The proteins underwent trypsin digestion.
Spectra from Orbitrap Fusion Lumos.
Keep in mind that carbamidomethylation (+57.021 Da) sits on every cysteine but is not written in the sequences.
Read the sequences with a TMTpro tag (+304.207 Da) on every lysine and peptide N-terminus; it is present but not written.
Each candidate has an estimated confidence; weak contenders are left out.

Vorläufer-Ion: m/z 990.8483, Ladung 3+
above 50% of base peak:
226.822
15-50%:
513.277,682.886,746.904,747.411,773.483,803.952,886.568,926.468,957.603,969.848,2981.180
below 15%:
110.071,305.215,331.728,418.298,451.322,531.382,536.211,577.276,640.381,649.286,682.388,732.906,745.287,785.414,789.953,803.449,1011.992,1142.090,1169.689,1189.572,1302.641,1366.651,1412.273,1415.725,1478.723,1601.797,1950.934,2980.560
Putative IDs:
1. LIGGQIAPDHGEILFDGENIPAM[Oxidation]SR | probable, 90%
Modified residues: oxidation on M23
Formula: C124[13C]7H209N33[15N]2O41S
Monoisotopic mass: 2969.5241 Da
Explained intensity: 44%
Bond coverage: 10 of 24
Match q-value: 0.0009
Neutral mass: 2969.523 Da
Order not shown by the fragments: G3-Q5, P8-D9, H10-G11, L14-I20, P21-R25
Matched peaks: 577.276 y5, 1478.723 y13, 418.298 b1, 531.382 b2, 773.483 b5, 886.568 b6, 957.603 b7, 1169.689 b9, 682.388 b11^2, 746.904 b12^2, 803.449 b13^2, 513.277 y5-CH4SO, 926.468 y9-CH4SO, 536.211 int. PDHGE, 110.071 immonium H, 305.215 intact tag, 747.411 b12^2+i